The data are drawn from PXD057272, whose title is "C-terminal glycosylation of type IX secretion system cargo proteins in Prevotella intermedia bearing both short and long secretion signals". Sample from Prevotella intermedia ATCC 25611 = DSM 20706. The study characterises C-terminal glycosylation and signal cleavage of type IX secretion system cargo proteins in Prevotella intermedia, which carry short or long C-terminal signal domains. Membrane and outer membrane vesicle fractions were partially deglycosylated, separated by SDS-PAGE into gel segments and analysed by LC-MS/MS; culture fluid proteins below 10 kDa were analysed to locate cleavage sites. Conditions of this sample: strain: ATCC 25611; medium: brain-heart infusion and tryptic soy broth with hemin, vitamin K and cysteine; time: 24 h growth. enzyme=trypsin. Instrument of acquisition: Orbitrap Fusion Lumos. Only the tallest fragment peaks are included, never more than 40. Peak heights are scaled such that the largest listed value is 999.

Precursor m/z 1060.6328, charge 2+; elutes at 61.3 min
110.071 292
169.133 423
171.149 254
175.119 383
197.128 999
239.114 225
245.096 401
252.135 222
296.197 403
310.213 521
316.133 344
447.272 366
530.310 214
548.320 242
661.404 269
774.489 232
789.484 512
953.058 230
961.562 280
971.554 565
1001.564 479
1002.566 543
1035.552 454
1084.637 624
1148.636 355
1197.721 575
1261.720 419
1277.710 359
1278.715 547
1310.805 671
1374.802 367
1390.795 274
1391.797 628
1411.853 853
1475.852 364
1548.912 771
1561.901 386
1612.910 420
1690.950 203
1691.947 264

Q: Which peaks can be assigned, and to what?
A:
175.119,y_1 +R
1035.552,y_9
1148.636,y_10 +L
1261.720,y_11 +L
1374.802,y_12 +L
1475.852,y_13 +T
1612.910,y_14 +H
961.562,y_17^2 +PVI
296.197,b_3 +VVP
971.554,y_9-CH4SO
1084.637,y_10-CH4SO
1197.721,y_11-CH4SO
1310.805,y_12-CH4SO
1411.853,y_13-CH4SO
1548.912,y_14-CH4SO
171.149,a_2
310.213,internal-PVI
447.272,internal-PVIH
548.320,internal-PVIHT
661.404,internal-PVIHTL
110.071,imm. H

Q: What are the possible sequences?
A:
- VVPVIHTLLLTVLAM[Oxidation]SIER, 0.99

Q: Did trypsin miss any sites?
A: Zero missed sites.